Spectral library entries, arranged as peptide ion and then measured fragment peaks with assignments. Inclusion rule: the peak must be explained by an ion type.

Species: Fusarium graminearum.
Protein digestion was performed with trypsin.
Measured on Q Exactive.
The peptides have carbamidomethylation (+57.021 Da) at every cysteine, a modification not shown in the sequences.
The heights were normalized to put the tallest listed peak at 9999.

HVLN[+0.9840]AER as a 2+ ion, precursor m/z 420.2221
702.381 : 899 = y6; 603.312 : 4194 = y5; 586.284 : 274 = y5-NH3; 490.230 : 1848 = y4; 473.201 : 357 = y4-NH3; 465.247 : 209 = b4;
448.217 : 280 = b4-NH3; 375.200 : 3674 = y3; 350.220 : 197 = b3; 332.210 : 808 = b3-H2O; 287.137 : 424 = y2-NH3; 237.135 : 3776 = b2;
209.140 : 7904 = a2; 187.071 : 261 = N[+0.9840]A internal; 175.120 : 2751 = y1; 158.093 : 554 = y1-NH3; 112.088 : 466 = Imm-R-NH3; 110.072 : 9999 = Imm-H;
102.056 : 878 = Imm-E; 86.097 : 1478 = Imm-L/I; 84.045 : 854 = Imm-E-H2O; 72.082 : 1442 = Imm-V
P(correct): 99%

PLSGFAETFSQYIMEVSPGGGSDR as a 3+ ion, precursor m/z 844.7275
1441.708 : 820 = b13; 1367.639 : 742 = y13; 1328.618 : 2539 = b12; 1310.609 : 695 = b12-H2O; 1204.561 : 1196 = y12; 1165.554 : 3579 = b11;
1147.535 : 1478 = b11-H2O; 1091.478 : 5952 = y11; 1037.485 : 577 = b10; 960.441 : 4362 = y10; 950.468 : 1243 = b9; 932.457 : 1006 = b9-H2O;
831.398 : 4687 = y9; 803.400 : 1678 = b8; 785.383 : 1145 = b8-H2O; 732.328 : 9721 = y8; 715.301 : 559 = y8-NH3; 714.320 : 531 = y8-H2O;
702.347 : 2717 = b7; 645.297 : 9999 = y7; 573.306 : 625 = b6; 548.245 : 2644 = y6; 502.268 : 701 = b5; 474.270 : 765 = a5;
464.216 : 503 = TFSQ internal; 366.669 : 566 = y8^2; 360.158 : 496 = MEV internal; 356.158 : 524 = PGGGS internal; 323.151 : 1570 = y7^2; 261.093 : 1907 = ME internal;
245.131 : 500 = IM internal; 243.081 : 348 = ME-H2O internal; 233.095 : 567 = ME-CO internal; 217.137 : 551 = IM-CO internal; 216.099 : 673 = SQ internal; 211.144 : 457 = b2;
185.093 : 440 = SP internal; 183.150 : 579 = a2; 175.119 : 1280 = y1
P(correct): 99%

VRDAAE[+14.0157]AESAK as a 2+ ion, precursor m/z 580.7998
1014.488 : 3804 = b10; 986.492 : 5330 = a10; 943.450 : 4398 = b9; 925.435 : 2254 = b9-H2O; 905.424 : 851 = y9; 856.420 : 7343 = b8;
828.425 : 3112 = a8; 790.403 : 603 = y8; 727.374 : 4841 = b7; 699.377 : 1563 = a7; 656.340 : 4473 = b6; 648.329 : 693 = y6;
628.340 : 1457 = a6; 571.793 : 1721 = precursor-H2O^2; 513.277 : 1791 = b5; 505.265 : 846 = y5; 434.229 : 920 = y4; 428.711 : 861 = b8^2;
416.219 : 721 = y4-H2O; 371.206 : 607 = b3; 364.191 : 1395 = b7^2; 305.183 : 5832 = y3; 239.151 : 1542 = b2-NH3; 218.151 : 5334 = y2;
201.087 : 798 = AE internal; 200.140 : 1342 = y2-H2O; 159.077 : 619 = SA internal; 147.113 : 9620 = y1; 131.081 : 599 = SA-CO internal; 130.087 : 6607 = y1-NH3;
129.103 : 9999 = y1-H2O; 102.056 : 2815 = Imm-E; 101.108 : 641 = Imm-K; 84.082 : 5748 = Imm-K-NH3; 84.045 : 2491 = Imm-E-H2O
P(correct): 90%

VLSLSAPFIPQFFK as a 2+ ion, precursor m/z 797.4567
1381.742 : 669 = y12; 1181.650 : 1214 = y10; 1094.612 : 1194 = y9; 1023.571 : 4187 = y8; 779.444 : 650 = y6; 666.364 : 9999 = y5;
520.256 : 602 = PQFF internal; 441.250 : 1120 = y3; 373.190 : 1294 = PQF internal; 369.216 : 384 = LSAP internal; 358.216 : 656 = PFI internal; 300.193 : 1317 = b3;
288.155 : 453 = SLS internal; 282.182 : 1687 = b3-H2O; 276.173 : 285 = y2-H2O; 270.145 : 839 = SLS-H2O internal; 245.130 : 637 = PF internal; 226.119 : 1150 = PQ internal;
217.135 : 301 = PF-CO internal; 213.160 : 1255 = b2; 201.124 : 964 = LS internal; 185.166 : 1961 = a2; 173.129 : 630 = LS-CO internal; 147.113 : 281 = y1;
129.102 : 297 = y1-H2O; 120.081 : 596 = Imm-F
P(correct): 99%